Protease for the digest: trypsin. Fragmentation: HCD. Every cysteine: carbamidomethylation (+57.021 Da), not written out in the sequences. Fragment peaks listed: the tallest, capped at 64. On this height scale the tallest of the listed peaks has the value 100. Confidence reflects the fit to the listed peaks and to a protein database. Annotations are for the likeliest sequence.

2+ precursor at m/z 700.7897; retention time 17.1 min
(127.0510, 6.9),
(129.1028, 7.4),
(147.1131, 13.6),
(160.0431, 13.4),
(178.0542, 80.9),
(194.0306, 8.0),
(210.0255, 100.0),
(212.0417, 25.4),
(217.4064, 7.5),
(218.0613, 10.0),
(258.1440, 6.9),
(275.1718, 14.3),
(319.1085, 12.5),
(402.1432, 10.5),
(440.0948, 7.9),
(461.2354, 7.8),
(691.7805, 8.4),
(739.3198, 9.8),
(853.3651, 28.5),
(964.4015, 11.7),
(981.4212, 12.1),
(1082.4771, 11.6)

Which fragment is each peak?
147.1131 y1, 275.1718 y2, 461.2354 y4, 739.3198 y6, 853.3651 y7, 981.4212 y8, 1082.4771 y9, 218.0613 b2, 319.1085 b3, 129.1028 y1-18, 258.1440 y2-17, 964.4015 y8-17, 402.1432 b4-18, 691.7805 precursor-18^2+

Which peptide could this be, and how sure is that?
  CGTTQNYDADQK	99%

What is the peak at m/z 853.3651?
It is y7 at m/z 853.3651: the last 7 residues (NYDADQK), charge 1+.